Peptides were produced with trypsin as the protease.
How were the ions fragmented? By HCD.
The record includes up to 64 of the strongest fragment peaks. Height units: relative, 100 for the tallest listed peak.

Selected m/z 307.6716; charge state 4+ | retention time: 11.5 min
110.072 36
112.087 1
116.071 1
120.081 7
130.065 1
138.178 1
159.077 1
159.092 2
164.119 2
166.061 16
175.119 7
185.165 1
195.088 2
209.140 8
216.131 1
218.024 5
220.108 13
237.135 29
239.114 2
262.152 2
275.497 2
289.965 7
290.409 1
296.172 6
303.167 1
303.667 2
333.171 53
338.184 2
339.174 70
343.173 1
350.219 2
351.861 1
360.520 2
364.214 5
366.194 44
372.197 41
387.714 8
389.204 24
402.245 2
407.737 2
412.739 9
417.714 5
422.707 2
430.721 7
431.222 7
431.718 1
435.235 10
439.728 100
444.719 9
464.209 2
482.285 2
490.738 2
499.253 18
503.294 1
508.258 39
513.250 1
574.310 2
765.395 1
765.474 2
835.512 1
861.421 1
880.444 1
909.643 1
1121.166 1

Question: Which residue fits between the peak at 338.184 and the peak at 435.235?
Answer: The residue matching the gap of 97.051 is proline (P), residue mass 97.053.

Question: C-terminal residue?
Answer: Arginine (R).

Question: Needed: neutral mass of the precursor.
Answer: The expression (m/z − 1.00728) × 4 evaluates to 1226.657 Da.

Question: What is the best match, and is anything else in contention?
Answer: {"LVHTGERPYR": "99%"}

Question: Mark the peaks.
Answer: 110.072 is imm(H); 112.087 is imm(R-NH3); 159.077 is int. TG; 175.119 is y1; 185.165 is a2; 209.140 is int. VH-CO; 237.135 is int. VH; 239.114 is int. HT; 296.172 is y4++; 303.167 is p-H2O++++; 338.184 is y2; 339.174 is y8+++; 343.173 is int. GER; 350.219 is b3; 372.197 is y9+++; 389.204 is y6++; 430.721 is y7-H2O++; 431.222 is y7-H2O++ isotope; 435.235 is y3; 439.728 is y7++; 499.253 is y8-H2O++; 508.258 is y8++; 574.310 is y4-NH3; 861.421 is y7-NH3

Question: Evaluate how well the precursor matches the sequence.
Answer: The expected m/z is 307.6703, making the error +4.3 ppm.

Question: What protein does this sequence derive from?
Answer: Zinc finger protein 835 (ZNF835, Q9Y2P0), residues 382 to 391.

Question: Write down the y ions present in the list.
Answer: y1, y2, y3, y4, y6, y7, y8 and y9.

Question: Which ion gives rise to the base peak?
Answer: For m/z 439.728, the assignment is y7++: the last 7 residues (TGERPYR), charge 2+.